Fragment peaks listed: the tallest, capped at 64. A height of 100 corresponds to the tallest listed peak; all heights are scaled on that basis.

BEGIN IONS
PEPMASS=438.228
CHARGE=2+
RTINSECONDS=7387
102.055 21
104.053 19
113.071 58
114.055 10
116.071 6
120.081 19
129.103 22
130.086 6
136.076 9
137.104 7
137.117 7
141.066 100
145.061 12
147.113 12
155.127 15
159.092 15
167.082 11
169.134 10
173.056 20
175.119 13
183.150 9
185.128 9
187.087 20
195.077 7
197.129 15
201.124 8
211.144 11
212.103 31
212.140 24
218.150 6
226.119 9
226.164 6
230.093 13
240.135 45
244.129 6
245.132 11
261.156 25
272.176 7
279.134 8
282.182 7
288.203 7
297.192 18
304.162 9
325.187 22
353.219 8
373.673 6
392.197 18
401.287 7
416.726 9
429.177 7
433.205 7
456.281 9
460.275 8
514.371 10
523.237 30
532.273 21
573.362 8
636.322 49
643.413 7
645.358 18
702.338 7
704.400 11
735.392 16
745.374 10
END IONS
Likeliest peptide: [Carbamyl]-PVLMMNK
Estimated probability: 99%
Modifications: carbamylation on the N-terminus
Calculated mass: 874.4405 Da
Source protein: Elongation factor 2 (EEF2, P13639)
Species: Homo sapiens
Observed mass: 874.441 Da
Marked peaks: Imm-M 104.053, a1 113.071, y1-H2O 129.103, y1-NH3 130.086, b1 141.066, y1 147.113, a2 212.140, b2 240.135, y2-NH3 244.129, internal LM 245.132, y2 261.156, b3 353.219, y3 392.197, y4 523.237, y5 636.322, y6 735.392

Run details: Sample species: Homo sapiens. Sample conditions: material: cells; strain: 143B.TK- and its rho0 derivative (mixed); method: SILAC labelling, Q Exactive; silac mix: rho0 cells versus parental 143B.TK- cells. Protein digestion was performed with trypsin. Which fragmentation method? HCD.